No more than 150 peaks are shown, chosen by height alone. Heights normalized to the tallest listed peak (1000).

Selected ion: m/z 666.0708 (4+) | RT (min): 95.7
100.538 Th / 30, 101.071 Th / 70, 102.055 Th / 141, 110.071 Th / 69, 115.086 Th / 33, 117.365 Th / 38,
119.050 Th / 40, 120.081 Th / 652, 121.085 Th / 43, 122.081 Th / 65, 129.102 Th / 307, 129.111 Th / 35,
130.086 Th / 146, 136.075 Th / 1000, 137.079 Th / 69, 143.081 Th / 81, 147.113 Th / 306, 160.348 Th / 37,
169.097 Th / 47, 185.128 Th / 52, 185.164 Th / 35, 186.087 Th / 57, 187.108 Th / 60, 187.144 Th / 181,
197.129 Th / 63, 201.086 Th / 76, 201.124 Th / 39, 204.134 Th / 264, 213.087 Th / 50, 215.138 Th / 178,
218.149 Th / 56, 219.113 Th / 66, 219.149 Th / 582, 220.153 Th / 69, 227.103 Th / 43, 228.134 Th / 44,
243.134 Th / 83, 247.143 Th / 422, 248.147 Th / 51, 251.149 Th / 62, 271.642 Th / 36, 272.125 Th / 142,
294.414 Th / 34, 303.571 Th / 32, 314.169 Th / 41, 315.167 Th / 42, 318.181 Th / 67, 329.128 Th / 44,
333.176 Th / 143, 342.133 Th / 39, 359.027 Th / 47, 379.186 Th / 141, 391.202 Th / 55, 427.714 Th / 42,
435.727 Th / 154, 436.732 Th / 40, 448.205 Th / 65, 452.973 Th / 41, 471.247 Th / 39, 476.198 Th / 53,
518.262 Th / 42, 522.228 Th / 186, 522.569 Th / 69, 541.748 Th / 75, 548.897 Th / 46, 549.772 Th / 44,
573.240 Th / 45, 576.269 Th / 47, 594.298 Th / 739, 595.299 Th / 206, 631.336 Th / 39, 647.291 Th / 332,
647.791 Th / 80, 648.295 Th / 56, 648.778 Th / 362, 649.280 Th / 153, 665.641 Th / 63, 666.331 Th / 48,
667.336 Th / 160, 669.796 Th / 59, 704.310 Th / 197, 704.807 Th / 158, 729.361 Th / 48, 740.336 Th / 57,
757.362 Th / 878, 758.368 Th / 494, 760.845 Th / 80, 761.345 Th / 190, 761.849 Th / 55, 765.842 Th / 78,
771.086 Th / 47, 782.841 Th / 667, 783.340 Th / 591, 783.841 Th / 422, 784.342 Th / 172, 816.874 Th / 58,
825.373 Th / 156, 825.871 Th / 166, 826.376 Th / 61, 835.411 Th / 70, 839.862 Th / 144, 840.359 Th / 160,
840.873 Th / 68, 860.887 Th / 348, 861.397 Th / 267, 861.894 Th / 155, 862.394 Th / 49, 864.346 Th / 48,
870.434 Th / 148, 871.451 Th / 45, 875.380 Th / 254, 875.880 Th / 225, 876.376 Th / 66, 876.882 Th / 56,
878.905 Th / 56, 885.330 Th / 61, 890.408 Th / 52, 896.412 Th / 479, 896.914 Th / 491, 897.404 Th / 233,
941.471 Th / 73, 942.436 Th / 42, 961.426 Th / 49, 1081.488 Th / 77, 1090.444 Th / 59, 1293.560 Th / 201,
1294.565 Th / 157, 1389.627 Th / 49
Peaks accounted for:
147.113: y1
204.134: y2
333.176: y3
448.205: y4
576.269: y5
647.291: y6
1081.488: y9
1293.560: y11
704.310: y12^2+
760.845: y13^2+
825.373: y14^2+
860.887: y15^2+
896.412: y16^2+
251.149: b2
594.298: b6
757.362: b7
379.186: b7^2+
870.434: b8
435.727: b8^2+
941.471: b9
471.247: b9^2+
129.102: y1-H2O
130.086: y1-NH3
187.108: y2-NH3
315.167: y3-H2O
740.336: b7-NH3
115.086: AA-CO internal
143.081: AA internal
185.128: LA internal
201.086: AE internal
213.087: PD internal
215.138: EL-CO internal
228.134: LN internal
243.134: EL internal
272.125: AAE internal
314.169: AEL internal
101.071: imm(Q)
102.055: imm(E)
110.071: imm(H)
136.075: imm(Y)
137.079: imm(Y) 13C
595.299: b6 13C
648.295: y6 13C
704.807: y12^2+ 13C
758.368: b7 13C
825.871: y14^2+ 13C
826.376: y14^2+ 13C2
896.914: y16^2+ 13C
1294.565: y11 13C
Likeliest peptide: HLATGNYLAAELNPDYRDAQN(+0.98)EGK (0.95)
Modified residues: deamidation on N21; Formula: C114H173N33O41; Theoretical neutral mass: 2660.2467 Da; From protein: Inositol 1,4,5-trisphosphate-gated calcium channel ITPR2 (ITPR2, Q14571); Position in protein: 307-330

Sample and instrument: The sample was obtained from Homo sapiens. Sample conditions: method: Q Exactive, LC-MS/MS. The enzyme used for digestion was trypsin. Frag. method: HCD.